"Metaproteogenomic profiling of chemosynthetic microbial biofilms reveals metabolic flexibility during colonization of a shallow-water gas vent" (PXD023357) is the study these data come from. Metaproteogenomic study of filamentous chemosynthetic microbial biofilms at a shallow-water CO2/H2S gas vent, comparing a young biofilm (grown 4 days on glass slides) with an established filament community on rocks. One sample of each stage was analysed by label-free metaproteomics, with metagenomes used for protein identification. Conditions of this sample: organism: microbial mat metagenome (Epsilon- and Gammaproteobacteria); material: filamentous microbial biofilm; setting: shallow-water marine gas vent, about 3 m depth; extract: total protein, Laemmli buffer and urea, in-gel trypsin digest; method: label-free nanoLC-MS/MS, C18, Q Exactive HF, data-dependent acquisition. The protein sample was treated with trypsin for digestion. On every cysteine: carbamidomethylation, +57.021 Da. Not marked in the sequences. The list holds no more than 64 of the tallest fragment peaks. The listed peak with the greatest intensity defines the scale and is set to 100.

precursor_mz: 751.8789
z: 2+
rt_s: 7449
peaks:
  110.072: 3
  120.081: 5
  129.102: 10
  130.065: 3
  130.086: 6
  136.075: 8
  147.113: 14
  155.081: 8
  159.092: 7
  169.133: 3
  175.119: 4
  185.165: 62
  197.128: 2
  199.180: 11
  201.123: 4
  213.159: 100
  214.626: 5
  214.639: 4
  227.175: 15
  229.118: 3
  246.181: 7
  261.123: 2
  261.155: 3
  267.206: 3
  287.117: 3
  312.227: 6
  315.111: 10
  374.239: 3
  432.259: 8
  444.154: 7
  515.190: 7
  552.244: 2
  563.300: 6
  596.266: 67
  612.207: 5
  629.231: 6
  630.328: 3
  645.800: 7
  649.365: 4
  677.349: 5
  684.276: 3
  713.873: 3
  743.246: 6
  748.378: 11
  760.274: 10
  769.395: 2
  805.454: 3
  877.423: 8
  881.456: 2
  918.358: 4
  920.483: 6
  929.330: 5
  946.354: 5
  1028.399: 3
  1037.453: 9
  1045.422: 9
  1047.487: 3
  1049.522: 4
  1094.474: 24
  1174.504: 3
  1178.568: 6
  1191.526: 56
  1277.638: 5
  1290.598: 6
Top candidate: LVVPGCEANMWVK [99%]
Precursor mass error: +0.7 ppm | Intensity explained: 73% | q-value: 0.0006 | Measured neutral mass: 1501.743 Da | Residues the ladder does not order: L1-V2
Annotated peaks: 213.159 is b2 | 596.266 is y10 2+ | 185.165 is a2 | 1191.526 is y10 | 1094.474 is y9 | 147.113 is y1 | 748.378 is y6 | 129.102 is y1-H2O | 315.111 is int. PGC | 1037.453 is y8 | 432.259 is y3 | 155.081 is int. PG | 877.423 is y7 | 246.181 is y2 | 645.800 is y11 2+ | 444.154 is int. PGCE | 159.092 is immonium W | 515.190 is int. PGCEA | 130.086 is y1-NH3 | 629.231 is int. PGCEAN | 1290.598 is y11 | 312.227 is b3 | 563.300 is y4 | 677.349 is y5 | 169.133 is int. VP-CO | 1174.504 is y10-NH3 | 197.128 is int. VP